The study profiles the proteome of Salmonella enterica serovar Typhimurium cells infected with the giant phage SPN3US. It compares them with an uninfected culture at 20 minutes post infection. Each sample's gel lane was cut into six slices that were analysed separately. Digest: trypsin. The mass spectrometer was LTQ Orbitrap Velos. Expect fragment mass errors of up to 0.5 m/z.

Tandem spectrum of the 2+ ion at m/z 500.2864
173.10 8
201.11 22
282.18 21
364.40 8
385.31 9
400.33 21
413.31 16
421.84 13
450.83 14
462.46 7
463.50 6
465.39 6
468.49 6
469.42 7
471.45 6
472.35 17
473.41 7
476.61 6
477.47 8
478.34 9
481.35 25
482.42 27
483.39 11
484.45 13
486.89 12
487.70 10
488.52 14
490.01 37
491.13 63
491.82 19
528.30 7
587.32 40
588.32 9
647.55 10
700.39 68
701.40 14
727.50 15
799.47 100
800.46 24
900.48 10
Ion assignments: 799.47 -> y7 | 700.39 -> y6 | 491.13 -> precursor-H2O++ | 587.32 -> y5 | 800.46 -> y7 iso1 | 201.11 -> b2 | 400.33 -> y7++ | 282.18 -> b3-H2O | 472.35 -> y4 | 413.31 -> b4 | 701.40 -> y6 iso1 | 450.83 -> y8++ | 900.48 -> y8 | 385.31 -> a4 | 588.32 -> y5 iso1 | 173.10 -> a2 | 473.41 -> y4 iso1 | 528.30 -> b5
Best match: VTVIDPVEK - 0.99
Mods: none
Theoretical neutral mass: 998.5648 Da
Error: -6.6 ppm
Matched intensity: 63%
Precursor neutral mass: 998.558 Da
Stretches of unproven order: P6-K9